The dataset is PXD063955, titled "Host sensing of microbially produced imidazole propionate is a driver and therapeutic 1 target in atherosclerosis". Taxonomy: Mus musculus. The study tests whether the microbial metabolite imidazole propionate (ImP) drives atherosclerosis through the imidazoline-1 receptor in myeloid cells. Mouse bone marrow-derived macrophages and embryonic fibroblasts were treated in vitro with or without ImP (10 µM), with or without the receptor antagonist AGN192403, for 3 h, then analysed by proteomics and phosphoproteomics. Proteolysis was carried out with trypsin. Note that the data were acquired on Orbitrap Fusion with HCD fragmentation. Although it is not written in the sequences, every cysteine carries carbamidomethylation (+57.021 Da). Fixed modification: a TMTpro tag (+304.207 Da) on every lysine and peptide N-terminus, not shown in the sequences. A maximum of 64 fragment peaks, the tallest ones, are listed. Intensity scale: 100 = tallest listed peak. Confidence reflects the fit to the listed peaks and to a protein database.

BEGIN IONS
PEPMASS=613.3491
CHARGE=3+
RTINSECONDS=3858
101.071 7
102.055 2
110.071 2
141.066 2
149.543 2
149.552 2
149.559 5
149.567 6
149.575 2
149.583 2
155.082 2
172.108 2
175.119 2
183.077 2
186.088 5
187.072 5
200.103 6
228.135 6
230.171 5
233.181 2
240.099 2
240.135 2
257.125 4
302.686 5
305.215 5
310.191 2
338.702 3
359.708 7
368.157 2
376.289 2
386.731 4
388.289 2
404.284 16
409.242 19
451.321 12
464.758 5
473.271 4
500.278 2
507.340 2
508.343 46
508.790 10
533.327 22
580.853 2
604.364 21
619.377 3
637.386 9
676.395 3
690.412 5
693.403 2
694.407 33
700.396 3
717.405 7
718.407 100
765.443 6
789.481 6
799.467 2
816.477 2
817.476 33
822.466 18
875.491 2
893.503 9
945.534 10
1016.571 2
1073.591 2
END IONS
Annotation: 718.407: b4+ | 508.343: y2+ | 694.407: y4+ | 817.476: b5+ | 533.327: b2+ | 604.364: b3+ | 822.466: y6+ | 404.284: b1+ | 451.321: y1+ | 945.534: b6+ | 893.503: y7+ | 637.386: y3+ | 101.071: imm Q | 789.481: a5+ | 200.103: QA internal | 765.443: y5+ | 228.135: VQ internal | 187.072: GE internal | 186.088: AN internal | 690.412: a4+ | 305.215: whole tag | 257.125: QAG internal | 676.395: y4-H2O+ | 338.702: y4-H2O++ | 700.396: b4-H2O+ | 619.377: y3-H2O+ | 376.289: a1+ | 1016.571: b7+ | 310.191: y3-H2O++ | 1073.591: b8+ | 172.108: QA-CO internal | 799.467: b5-H2O+ | 875.491: y7-H2O+ | 102.055: imm E
Candidate peptides:
#1 VEANVQAGAGEGK, probability 99%
PTMs: only the fixed ones | Elemental formula: C66[13C]14H134N18[15N]4O26 | Matched intensity: 78% | Residues the ladder does not order: none